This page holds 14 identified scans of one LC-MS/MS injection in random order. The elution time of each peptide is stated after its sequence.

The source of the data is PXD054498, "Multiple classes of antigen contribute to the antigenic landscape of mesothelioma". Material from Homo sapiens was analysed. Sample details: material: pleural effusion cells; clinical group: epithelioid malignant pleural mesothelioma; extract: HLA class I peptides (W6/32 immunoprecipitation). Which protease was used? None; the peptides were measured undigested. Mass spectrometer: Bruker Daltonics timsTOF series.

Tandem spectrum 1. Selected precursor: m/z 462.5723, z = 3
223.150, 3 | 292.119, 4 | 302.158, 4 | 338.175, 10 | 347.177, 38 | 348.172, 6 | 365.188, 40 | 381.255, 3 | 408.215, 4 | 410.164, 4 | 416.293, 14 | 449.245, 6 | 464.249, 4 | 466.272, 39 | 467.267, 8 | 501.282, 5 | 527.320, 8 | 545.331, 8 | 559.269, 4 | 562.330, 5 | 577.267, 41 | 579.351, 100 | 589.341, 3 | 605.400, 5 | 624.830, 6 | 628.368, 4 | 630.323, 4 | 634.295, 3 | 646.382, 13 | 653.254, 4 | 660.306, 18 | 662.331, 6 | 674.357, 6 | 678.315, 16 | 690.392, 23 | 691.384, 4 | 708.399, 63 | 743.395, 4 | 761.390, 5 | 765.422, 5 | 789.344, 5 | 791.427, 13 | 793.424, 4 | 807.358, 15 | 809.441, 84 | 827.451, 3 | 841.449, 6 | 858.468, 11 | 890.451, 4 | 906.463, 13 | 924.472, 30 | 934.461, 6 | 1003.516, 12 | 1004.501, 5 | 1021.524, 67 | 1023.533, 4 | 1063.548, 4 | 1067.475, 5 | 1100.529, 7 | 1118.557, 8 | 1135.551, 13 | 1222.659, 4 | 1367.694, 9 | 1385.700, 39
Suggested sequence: HLNPDTELKRY (99%)
Ion assignments: 223.150 (a2); 338.175 (y2); 347.177 (b3-H2O); 365.188 (b3); 449.245 (y3-NH3); 466.272 (y3); 467.267 (y3+i); 527.320 (ELKR internal); 562.330 (y4-NH3); 577.267 (b5); 579.351 (y4); 624.830 (y10^2); 660.306 (b6-H2O); 678.315 (b6); 690.392 (y5-H2O); 691.384 (y5-NH3); 708.399 (y5); 789.344 (b7-H2O); 791.427 (y6-H2O); 807.358 (b7); 809.441 (y6); 906.463 (y7-H2O); 924.472 (y7); 1003.516 (y8-H2O); 1004.501 (y8-NH3); 1021.524 (y8); 1118.557 (y9-NH3); 1135.551 (y9); 1385.700 (precursor)
RT: 13.4 min

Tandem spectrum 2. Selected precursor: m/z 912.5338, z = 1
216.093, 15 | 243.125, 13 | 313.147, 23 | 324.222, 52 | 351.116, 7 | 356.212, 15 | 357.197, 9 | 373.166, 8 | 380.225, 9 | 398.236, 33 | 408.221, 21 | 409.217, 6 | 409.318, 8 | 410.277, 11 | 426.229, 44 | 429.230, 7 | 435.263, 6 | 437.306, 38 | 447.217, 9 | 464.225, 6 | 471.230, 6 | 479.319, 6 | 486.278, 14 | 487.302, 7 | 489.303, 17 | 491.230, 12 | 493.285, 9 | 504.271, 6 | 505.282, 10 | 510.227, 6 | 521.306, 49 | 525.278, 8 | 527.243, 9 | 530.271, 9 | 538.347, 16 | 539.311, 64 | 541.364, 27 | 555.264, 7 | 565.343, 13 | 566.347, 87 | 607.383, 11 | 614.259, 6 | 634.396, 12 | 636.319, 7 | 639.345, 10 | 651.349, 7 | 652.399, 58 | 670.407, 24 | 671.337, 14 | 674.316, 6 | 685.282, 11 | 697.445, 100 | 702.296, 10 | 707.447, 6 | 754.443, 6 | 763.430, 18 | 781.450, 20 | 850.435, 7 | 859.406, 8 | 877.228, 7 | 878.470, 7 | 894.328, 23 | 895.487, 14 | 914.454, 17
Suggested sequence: SQPILLEL (99%)
Ion assignments: 216.093 (b2); 313.147 (b3); 324.222 (PIL internal); 356.212 (y3-H2O); 398.236 (a4); 408.221 (b4-H2O); 409.217 (b4-NH3); 426.229 (b4); 437.306 (PILL internal); 487.302 (y4); 521.306 (b5-H2O); 539.311 (b5); 566.347 (PILLE internal); 634.396 (b6-H2O); 652.399 (b6); 697.445 (y6); 763.430 (b7-H2O); 781.450 (b7); 895.487 (precursor-NH3)
RT: 53.5 min

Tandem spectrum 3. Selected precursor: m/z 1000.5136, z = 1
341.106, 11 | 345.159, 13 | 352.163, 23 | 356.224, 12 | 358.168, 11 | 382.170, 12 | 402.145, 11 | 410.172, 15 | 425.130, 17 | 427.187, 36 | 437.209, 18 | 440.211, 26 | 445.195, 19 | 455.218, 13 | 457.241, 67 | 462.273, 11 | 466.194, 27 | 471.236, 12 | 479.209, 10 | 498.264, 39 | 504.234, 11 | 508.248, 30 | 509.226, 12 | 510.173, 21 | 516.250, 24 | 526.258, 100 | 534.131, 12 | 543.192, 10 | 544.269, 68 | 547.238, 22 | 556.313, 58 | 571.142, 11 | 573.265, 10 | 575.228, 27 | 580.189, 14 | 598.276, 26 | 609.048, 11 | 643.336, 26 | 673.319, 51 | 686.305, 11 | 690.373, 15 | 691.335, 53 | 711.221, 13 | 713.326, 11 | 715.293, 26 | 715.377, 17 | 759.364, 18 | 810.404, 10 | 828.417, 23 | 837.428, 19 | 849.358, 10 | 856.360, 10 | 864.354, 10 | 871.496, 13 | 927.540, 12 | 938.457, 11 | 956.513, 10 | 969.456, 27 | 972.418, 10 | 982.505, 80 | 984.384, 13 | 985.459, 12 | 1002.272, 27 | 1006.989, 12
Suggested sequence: ATNASVFKY (90%)
Ion assignments: 358.168 (b4); 427.187 (b5-H2O); 445.195 (b5); 457.241 (y3); 462.273 (SVFK internal); 526.258 (b6-H2O); 544.269 (b6); 556.313 (y4); 643.336 (y5); 673.319 (b7-H2O); 691.335 (b7); 810.404 (y7-H2O); 828.417 (y7); 982.505 (precursor-H2O)
RT: 19.6 min

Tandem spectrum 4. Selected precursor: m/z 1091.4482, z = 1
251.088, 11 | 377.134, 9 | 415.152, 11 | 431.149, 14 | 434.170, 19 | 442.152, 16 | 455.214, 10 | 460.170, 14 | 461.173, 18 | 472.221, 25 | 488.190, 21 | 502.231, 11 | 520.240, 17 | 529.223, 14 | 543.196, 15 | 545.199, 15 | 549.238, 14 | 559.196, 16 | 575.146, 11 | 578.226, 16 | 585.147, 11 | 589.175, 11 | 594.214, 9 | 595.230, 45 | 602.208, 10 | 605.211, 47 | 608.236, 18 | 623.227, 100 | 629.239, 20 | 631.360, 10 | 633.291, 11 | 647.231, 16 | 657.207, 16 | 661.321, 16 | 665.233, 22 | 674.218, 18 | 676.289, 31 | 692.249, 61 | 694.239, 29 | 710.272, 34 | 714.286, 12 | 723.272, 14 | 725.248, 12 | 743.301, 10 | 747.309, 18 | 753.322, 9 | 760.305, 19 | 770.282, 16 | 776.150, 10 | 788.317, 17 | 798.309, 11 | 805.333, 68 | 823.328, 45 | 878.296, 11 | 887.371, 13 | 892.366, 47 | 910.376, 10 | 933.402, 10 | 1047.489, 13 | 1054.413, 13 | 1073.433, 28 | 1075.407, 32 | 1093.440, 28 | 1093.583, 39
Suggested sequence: EESNYSLSY (99%)
Ion assignments: 442.152 (b4-H2O); 460.170 (b4); 595.230 (a5); 605.211 (b5-H2O); 623.227 (b5); 692.249 (b6-H2O); 710.272 (b6); 805.333 (b7-H2O); 823.328 (b7); 892.366 (b8-H2O); 910.376 (b8); 1073.433 (precursor-H2O)
RT: 21.8 min

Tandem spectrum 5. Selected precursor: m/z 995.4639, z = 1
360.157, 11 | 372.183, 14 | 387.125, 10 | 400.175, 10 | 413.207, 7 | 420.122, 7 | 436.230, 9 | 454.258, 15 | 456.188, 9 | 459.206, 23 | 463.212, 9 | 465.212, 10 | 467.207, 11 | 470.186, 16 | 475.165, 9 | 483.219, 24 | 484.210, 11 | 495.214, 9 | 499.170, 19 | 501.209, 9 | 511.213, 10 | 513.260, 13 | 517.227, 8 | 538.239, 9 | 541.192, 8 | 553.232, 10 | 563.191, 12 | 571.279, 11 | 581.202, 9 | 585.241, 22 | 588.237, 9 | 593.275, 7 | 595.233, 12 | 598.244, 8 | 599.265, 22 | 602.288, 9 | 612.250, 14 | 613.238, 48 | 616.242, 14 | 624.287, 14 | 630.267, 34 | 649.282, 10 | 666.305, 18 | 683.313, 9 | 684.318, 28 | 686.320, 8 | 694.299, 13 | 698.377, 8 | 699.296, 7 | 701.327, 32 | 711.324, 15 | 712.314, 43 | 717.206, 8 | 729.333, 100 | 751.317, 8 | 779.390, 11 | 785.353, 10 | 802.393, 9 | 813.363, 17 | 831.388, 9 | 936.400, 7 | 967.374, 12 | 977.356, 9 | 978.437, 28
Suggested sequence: SEIEGNVTF (99%)
Ion assignments: 372.183 (GNVT internal); 400.175 (EGNV internal); 459.206 (b4); 463.212 (y4-NH3); 612.250 (b6-H2O); 613.238 (b6-NH3); 630.267 (b6); 649.282 (y6-NH3); 666.305 (y6); 711.324 (b7-H2O); 712.314 (b7-NH3); 729.333 (b7); 779.390 (y7); 813.363 (b8-NH3); 978.437 (precursor-NH3)
RT: 28.5 min

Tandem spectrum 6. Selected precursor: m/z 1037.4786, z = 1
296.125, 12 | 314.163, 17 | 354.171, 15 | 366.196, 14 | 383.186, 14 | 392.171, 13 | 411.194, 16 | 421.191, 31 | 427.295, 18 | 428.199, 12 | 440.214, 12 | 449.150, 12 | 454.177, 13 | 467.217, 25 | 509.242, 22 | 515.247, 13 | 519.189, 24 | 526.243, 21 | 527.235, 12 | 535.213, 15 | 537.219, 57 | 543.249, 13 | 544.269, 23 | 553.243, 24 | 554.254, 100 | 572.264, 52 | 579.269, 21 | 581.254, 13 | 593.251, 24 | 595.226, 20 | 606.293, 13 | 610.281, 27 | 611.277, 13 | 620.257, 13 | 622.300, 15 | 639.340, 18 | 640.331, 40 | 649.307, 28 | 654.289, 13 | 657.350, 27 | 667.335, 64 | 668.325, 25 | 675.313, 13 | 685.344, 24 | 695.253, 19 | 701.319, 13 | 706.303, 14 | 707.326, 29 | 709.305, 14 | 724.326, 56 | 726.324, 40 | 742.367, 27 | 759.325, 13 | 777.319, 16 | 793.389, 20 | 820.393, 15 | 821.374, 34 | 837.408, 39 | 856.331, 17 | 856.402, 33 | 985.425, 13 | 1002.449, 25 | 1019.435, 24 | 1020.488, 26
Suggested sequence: AELNGSIGNY (99%)
Ion assignments: 296.125 (y2); 314.163 (b3); 428.199 (b4); 467.217 (b5-H2O); 544.269 (a6); 553.243 (y5); 554.254 (b6-H2O); 572.264 (b6); 593.251 (y6-NH3); 610.281 (y6); 611.277 (y6+i); 657.350 (a7); 667.335 (b7-H2O); 668.325 (b7-NH3); 685.344 (b7); 706.303 (y7-H2O); 707.326 (y7-NH3); 724.326 (y7); 742.367 (b8); 820.393 (y8-NH3); 837.408 (y8); 856.402 (b9); 1019.435 (precursor-H2O); 1020.488 (precursor-NH3)
RT: 22.0 min

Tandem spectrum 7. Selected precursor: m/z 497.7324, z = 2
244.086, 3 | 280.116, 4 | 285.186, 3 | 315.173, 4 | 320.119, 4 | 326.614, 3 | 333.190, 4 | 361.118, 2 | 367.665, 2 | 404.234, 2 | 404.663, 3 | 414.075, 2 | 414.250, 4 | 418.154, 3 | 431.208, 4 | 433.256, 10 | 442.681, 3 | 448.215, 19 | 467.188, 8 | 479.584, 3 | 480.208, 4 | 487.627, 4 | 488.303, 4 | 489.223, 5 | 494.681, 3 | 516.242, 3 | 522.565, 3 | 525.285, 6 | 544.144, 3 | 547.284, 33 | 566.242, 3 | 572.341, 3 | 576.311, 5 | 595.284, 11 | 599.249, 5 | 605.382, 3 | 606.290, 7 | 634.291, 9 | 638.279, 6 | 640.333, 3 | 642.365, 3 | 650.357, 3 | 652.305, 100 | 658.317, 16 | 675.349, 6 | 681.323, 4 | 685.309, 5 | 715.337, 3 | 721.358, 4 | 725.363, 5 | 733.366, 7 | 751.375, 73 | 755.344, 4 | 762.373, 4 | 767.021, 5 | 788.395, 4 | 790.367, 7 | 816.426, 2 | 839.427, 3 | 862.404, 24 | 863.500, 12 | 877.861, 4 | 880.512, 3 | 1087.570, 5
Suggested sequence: DQVGKFDW (99%)
Ion assignments: 244.086 (b2); 285.186 (VGK internal); 320.119 (y2); 333.190 (GKF internal); 431.208 (y7-H2O^2); 448.215 (GKFD internal); 467.188 (y3); 489.223 (precursor-NH3^2); 595.284 (y4); 634.291 (y5-H2O); 652.305 (y5); 658.317 (b6-NH3); 675.349 (b6); 733.366 (y6-H2O); 751.375 (y6); 762.373 (a7); 790.367 (b7); 862.404 (y7-NH3)
RT: 30.1 min

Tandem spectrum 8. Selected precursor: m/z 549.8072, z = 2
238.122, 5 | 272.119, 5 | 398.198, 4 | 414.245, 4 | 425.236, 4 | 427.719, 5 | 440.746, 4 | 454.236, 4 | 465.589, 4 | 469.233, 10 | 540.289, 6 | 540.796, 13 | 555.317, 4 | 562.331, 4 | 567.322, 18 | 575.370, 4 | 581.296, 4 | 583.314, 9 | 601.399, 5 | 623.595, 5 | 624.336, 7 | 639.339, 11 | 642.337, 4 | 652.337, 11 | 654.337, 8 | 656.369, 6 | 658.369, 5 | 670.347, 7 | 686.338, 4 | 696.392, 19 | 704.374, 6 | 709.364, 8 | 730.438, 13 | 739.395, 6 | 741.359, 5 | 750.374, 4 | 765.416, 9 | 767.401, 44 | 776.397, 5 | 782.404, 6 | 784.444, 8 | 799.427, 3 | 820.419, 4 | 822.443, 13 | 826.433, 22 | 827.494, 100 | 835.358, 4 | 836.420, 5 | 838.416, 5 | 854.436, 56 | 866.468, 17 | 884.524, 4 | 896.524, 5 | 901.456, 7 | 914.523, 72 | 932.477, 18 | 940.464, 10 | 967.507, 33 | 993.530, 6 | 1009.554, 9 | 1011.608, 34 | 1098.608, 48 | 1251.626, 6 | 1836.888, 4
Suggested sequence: SPSPERSLLL (99%)
Ion assignments: 272.119 (b3); 414.245 (y7^2); 427.719 (b8^2); 540.796 (precursor-H2O^2); 583.314 (PERSL internal); 601.399 (y5); 654.337 (b6); 696.392 (PERSLL internal); 730.438 (y6); 741.359 (b7); 826.433 (a8); 827.494 (y7); 836.420 (b8-H2O); 854.436 (b8); 896.524 (y8-H2O); 914.523 (y8); 967.507 (b9); 993.530 (y9-H2O); 1011.608 (y9); 1098.608 (precursor)
RT: 30.4 min

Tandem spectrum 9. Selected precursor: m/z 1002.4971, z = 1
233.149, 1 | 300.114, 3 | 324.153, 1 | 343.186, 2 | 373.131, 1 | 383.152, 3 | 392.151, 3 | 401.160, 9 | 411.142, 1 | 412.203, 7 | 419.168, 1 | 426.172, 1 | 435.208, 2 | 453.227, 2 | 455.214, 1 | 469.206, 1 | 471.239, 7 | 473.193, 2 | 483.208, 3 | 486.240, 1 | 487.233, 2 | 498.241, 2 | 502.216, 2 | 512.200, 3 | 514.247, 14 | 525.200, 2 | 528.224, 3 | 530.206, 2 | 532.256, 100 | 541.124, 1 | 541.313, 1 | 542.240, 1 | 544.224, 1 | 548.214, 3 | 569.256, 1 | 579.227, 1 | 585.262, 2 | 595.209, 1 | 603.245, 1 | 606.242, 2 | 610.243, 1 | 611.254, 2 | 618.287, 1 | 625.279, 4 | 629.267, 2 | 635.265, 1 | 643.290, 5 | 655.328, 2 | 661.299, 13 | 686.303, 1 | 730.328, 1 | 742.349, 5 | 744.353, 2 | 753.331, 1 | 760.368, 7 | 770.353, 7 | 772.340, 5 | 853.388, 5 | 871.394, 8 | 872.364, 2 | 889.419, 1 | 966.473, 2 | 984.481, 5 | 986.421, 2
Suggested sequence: LEVEPSDTI (98%)
Ion assignments: 233.149 (y2); 300.114 (PSD internal); 401.160 (PSDT internal); 435.208 (y4); 453.227 (b4-H2O); 455.214 (EVEP internal); 471.239 (b4); 514.247 (y5-H2O); 532.256 (y5); 643.290 (y6-H2O); 655.328 (b6); 661.299 (y6); 742.349 (y7-H2O); 760.368 (y7); 770.353 (b7); 853.388 (b8-H2O); 871.394 (b8); 889.419 (y8); 984.481 (precursor-H2O)
RT: 27.2 min

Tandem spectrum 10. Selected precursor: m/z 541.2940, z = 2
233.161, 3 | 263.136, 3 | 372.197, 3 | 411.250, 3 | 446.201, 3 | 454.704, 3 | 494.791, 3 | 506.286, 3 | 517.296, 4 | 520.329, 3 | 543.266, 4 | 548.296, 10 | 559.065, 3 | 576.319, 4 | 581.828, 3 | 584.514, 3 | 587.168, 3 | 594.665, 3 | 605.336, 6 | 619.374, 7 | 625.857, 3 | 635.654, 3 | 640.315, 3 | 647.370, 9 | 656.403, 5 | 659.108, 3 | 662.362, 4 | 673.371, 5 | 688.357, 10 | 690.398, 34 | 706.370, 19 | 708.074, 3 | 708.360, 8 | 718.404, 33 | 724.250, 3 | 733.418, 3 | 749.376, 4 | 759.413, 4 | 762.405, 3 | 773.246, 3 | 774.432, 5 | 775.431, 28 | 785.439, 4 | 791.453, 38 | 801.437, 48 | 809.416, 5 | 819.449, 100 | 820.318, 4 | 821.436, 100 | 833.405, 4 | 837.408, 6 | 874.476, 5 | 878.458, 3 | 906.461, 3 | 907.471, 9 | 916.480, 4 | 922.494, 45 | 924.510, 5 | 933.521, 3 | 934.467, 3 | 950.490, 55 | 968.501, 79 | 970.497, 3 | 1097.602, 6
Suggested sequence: IFMRVATML (99%)
Ion assignments: 233.161 (a2); 263.136 (y2); 548.296 (b4); 619.374 (a5); 647.370 (b5); 673.371 (y6-NH3); 690.398 (y6); 718.404 (b6); 791.453 (a7); 801.437 (b7-H2O); 819.449 (b7); 821.436 (y7); 922.494 (a8); 950.490 (b8); 968.501 (y8)
RT: 45.5 min

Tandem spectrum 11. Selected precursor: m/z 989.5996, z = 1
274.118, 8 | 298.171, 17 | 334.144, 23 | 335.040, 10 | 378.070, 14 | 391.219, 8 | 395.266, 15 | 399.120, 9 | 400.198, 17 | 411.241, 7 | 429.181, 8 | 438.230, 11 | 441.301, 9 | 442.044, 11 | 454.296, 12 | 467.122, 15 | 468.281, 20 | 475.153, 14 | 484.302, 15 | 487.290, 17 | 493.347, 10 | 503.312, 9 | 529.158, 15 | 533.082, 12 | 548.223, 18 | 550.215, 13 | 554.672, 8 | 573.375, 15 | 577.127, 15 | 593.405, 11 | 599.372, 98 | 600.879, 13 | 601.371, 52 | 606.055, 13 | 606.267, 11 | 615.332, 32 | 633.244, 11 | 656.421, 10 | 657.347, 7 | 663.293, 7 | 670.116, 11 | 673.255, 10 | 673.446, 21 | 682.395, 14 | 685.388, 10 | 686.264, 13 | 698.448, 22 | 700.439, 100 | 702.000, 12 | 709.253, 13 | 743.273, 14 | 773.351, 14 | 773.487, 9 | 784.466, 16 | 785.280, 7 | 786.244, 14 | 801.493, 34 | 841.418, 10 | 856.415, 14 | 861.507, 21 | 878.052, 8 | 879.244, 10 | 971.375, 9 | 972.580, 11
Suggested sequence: KYVPLVTGL (99%)
Ion assignments: 468.281 (PLVTG internal); 484.302 (y5-H2O); 573.375 (a5); 599.372 (y6); 601.371 (b5); 698.448 (y7); 700.439 (b6); 773.487 (a7); 784.466 (b7-NH3); 801.493 (b7); 861.507 (y8); 972.580 (precursor-NH3)
RT: 36.7 min

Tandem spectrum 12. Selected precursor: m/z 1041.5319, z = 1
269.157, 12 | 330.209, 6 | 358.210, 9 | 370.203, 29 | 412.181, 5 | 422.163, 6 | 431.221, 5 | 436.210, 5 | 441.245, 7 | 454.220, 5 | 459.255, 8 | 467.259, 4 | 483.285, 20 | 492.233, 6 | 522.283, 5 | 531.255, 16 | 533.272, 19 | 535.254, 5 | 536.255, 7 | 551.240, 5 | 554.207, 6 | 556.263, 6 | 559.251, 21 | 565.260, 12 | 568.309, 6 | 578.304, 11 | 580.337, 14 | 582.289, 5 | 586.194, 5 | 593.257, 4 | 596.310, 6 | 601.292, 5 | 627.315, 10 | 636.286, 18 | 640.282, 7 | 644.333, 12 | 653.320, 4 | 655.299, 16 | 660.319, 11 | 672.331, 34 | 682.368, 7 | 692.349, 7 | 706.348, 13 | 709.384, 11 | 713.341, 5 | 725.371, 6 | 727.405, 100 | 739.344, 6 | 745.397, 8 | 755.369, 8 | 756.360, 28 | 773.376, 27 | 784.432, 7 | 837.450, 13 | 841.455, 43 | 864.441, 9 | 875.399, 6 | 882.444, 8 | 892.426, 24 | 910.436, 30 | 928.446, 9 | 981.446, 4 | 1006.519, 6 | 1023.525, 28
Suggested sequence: AENPFLTHL (99%)
Ion assignments: 269.157 (y2); 358.210 (PFL internal); 370.203 (y3); 412.181 (b4); 459.255 (PFLT internal); 483.285 (y4); 531.255 (a5); 559.251 (b5); 596.310 (PFLTH internal); 644.333 (a6); 655.299 (b6-NH3); 672.331 (b6); 709.384 (y6-H2O); 727.405 (y6); 755.369 (b7-H2O); 756.360 (b7-NH3); 773.376 (b7); 841.455 (y7); 882.444 (a8); 892.426 (b8-H2O); 910.436 (b8); 1023.525 (precursor-H2O)
RT: 37.6 min

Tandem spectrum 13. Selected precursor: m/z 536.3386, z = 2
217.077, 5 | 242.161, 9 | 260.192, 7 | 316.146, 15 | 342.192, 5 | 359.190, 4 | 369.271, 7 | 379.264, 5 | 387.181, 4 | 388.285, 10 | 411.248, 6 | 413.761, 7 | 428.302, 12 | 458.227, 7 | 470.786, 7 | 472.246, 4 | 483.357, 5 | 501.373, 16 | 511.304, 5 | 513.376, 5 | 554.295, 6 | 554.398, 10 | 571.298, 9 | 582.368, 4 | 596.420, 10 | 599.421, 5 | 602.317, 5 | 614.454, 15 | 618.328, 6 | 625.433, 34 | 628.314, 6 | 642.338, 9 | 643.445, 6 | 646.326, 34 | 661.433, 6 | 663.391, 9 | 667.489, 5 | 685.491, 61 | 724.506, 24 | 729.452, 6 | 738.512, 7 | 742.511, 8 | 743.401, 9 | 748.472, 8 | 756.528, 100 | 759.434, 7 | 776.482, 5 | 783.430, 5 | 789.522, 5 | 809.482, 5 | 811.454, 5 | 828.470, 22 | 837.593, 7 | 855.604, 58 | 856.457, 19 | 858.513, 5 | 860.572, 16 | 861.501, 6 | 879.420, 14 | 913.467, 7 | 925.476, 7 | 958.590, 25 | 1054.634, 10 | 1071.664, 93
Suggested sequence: SEVAALLKKI (99%)
Ion assignments: 217.077 (b2); 260.192 (y2); 316.146 (b3); 359.190 (a4); 387.181 (b4); 388.285 (y3); 428.302 (y8^2); 458.227 (b5); 470.786 (b9^2); 483.357 (y4-H2O); 501.373 (y4); 571.298 (b6); 614.454 (y5); 685.491 (y6); 756.528 (y7); 855.604 (y8); 1071.664 (precursor)
RT: 36.2 min

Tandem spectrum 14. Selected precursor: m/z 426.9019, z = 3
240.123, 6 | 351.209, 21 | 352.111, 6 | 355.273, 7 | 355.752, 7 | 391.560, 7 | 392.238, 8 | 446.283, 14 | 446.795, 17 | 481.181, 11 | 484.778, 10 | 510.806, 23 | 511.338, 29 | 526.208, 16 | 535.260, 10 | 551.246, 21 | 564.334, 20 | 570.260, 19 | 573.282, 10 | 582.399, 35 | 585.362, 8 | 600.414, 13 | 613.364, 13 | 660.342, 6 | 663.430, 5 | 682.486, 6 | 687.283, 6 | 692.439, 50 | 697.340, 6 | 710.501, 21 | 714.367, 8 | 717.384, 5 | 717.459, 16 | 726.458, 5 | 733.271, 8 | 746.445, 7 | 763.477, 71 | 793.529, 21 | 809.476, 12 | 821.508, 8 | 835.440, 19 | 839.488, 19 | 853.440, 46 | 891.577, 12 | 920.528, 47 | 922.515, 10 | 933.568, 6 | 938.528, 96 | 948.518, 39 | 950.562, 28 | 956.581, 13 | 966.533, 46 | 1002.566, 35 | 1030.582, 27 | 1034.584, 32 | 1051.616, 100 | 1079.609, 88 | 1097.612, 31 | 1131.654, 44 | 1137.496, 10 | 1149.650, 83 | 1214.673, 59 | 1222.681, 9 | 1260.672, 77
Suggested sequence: EEEKAKRLLY (99%)
Ion assignments: 446.283 (y7^2); 510.806 (y8^2); 564.334 (y4); 692.439 (y5); 697.340 (b6-H2O); 746.445 (y6-NH3); 763.477 (y6); 853.440 (b7-H2O); 891.577 (y7); 966.533 (b8-H2O); 1002.566 (y8-H2O); 1079.609 (b9-H2O); 1097.612 (b9); 1131.654 (y9-H2O); 1149.650 (y9)
RT: 12.2 min